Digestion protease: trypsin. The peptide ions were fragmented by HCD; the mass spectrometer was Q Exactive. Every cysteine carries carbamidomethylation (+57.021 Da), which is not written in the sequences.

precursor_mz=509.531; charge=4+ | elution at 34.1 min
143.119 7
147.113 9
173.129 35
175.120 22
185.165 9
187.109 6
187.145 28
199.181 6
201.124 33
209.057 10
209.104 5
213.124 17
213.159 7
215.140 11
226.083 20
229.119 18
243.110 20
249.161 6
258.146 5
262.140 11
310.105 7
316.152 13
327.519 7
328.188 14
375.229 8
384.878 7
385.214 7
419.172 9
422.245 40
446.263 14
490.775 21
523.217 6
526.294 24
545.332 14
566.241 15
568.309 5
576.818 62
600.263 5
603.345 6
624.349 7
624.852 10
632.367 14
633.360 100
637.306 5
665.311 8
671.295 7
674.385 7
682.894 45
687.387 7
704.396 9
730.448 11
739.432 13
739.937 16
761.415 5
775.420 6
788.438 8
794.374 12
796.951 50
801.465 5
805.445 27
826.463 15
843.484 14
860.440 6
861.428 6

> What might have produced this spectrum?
{"NQTVDLVLTAHPTQSVRR": 0.99}

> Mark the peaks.
y11²⁺: 633.360
y10²⁺: 576.818
y14²⁺: 796.951
y12²⁺: 682.894
y7²⁺: 422.245
int TV-CO: 173.129
int TV: 201.124
int LT-CO: 187.145
y9²⁺: 526.294
y1: 175.120
y8²⁺: 490.775
b2: 243.110
b2-NH3: 226.083
int DL: 229.119
y13²⁺ isotope: 739.937
y7-NH3: 826.463
int VDL: 328.188
y7: 843.484
int TVD: 316.152
y13²⁺: 739.432
int LT: 215.140
y11-NH3²⁺: 624.852
int LV-CO: 185.165
y14-NH3²⁺: 788.438
y10³⁺ isotope: 385.214
y12-NH3²⁺: 674.385
y11-H2O²⁺: 624.349
int LV: 213.159
y8³⁺: 327.519
y10³⁺: 384.878
int SV: 187.109
int AH: 209.104
y10-NH3²⁺: 568.309

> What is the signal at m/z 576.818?
Peak m/z 576.818 -> y10²⁺: the last 10 residues (TAHPTQSVRR), charge 2+.

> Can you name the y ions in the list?
y1, y7, y8, y9, y10, y11, y12, y13 and y14.

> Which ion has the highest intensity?
At m/z 633.360: y11²⁺, corresponding to the last 11 residues (LTAHPTQSVRR), charge 2+.